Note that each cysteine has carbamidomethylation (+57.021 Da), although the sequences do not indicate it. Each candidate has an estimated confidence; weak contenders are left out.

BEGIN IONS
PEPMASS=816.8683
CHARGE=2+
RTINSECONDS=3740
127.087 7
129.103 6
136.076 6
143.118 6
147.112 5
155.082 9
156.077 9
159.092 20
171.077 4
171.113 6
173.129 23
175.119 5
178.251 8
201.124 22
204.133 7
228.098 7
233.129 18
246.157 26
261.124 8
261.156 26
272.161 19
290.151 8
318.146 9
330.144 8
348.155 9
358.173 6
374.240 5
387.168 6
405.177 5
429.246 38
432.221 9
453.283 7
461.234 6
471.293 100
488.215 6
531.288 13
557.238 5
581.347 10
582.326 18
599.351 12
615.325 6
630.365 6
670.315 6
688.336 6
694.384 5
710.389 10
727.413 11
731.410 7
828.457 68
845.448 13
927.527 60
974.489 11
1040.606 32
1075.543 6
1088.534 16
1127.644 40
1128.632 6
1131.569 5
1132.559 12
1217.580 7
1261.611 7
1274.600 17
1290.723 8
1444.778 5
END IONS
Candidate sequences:
  DGWGENENTVVADAR, probability 99%
Molecular formula: C67H101N21O27
Monoisotopic mass: 1631.7176 Da
Mass error: +2.7 ppm
Bonds covered: 11 of 14
Marked peaks: imm W 159.092; y1+ 175.119; y2+ 246.157; y4+ 432.221; y5+ 531.288; y6+ 630.365; y7+ 731.410; y8+ 845.448; y9+ 974.489; y10+ 1088.534; y11+ 1217.580; y12+ 1274.600
Another precursor seems to contribute: STGPYSLVTQQPLGGK/2 at m/z 816.93, with y1+ 147.112; y2+ 204.133; y3+ 261.156; y4+ 374.240; y5+ 471.293; y6+ 599.351; y7+ 727.413; y8+ 828.457; y9+ 927.527; y10+ 1040.606; y11+ 1127.644; y14+ 1444.778

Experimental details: Sample from Moorella thermoacetica ATCC 39073. Sample details: strain: ATCC 39073. Digest: trypsin. Run on Orbitrap Fusion Lumos, fragmented with HCD.